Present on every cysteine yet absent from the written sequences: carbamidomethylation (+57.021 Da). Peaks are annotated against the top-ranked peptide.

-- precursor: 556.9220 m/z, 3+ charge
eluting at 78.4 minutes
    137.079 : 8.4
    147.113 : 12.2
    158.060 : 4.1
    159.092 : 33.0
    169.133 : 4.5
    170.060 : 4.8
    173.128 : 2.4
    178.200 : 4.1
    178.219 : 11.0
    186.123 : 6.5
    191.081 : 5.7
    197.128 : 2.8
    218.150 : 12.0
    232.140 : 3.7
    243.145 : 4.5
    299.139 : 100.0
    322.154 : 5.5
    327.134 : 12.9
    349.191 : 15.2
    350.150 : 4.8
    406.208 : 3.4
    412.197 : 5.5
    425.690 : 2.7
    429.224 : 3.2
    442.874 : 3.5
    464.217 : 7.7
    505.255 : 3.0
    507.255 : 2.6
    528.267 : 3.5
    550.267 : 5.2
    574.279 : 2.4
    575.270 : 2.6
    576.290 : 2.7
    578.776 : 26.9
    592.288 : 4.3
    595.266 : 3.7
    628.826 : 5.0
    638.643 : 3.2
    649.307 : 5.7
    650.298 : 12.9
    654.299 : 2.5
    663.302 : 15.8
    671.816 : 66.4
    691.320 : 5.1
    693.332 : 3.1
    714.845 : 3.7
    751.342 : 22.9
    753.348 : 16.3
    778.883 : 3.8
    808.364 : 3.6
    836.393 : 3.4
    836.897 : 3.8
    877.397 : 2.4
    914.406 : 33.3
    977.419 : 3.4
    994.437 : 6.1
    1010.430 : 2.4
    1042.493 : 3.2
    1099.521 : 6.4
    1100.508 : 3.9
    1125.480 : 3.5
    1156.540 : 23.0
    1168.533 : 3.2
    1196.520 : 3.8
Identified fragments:
m/z 147.11: y1 +K
m/z 218.15: y2 +A
m/z 349.19: y3 +M
m/z 464.22: y4 +D
m/z 650.30: y5 +W
m/z 751.34: y6 +T
m/z 914.41: y7 +Y
m/z 1042.49: y8 +K
m/z 1099.52: y9 +G
m/z 550.27: y9^2
m/z 1156.54: y10 +G
m/z 578.78: y10^2
m/z 671.82: y11^2 +W
m/z 753.35: y12^2 +Y
m/z 327.13: b2 +YY
m/z 663.30: y11-NH3^2
m/z 299.14: a2
m/z 186.12: GK internal
m/z 243.15: GGK internal
m/z 322.15: YW-CO internal
m/z 350.15: YW internal
m/z 406.21: GGKY internal
m/z 429.22: WGGK internal
m/z 159.09: imm W
Peptide call: YYWGGKYTWDMAK
Conf.: near certain
PTMs: none | Precursor mass error: -0.0 ppm | Stretches of unproven order: none

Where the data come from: Taxon: Macaca mulatta. Enzyme: trypsin. Acquired on Orbitrap Fusion Lumos with HCD.